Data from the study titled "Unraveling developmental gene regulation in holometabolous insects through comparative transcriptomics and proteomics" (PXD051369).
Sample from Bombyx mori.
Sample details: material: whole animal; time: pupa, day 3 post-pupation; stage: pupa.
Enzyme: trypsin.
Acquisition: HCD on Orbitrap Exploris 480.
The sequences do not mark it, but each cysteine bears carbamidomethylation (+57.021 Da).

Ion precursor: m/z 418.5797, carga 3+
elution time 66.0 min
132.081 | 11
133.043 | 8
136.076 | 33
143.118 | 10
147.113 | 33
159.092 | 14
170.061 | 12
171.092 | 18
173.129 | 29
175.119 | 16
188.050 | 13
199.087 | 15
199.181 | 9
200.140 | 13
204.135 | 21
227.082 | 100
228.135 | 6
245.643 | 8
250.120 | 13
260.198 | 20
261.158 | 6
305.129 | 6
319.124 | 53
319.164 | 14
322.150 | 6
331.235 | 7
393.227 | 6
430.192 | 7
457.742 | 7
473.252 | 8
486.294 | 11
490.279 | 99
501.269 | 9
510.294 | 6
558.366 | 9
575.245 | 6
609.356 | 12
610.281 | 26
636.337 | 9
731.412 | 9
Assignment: ILLHYLPQEK
Certainty: good
Modified residues: none | Calculated monoisotopic mass: 1252.7180 Da | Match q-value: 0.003 | From protein: TBC1 domain family member 13 (A0A8R1WHY0) | Order taken from the database: H4-L6, P7-E9
What each peak is:
147.113,y(1)
136.076,imm. Y
501.269,y(4)
199.181,a(2)
457.742,y(7)(2+)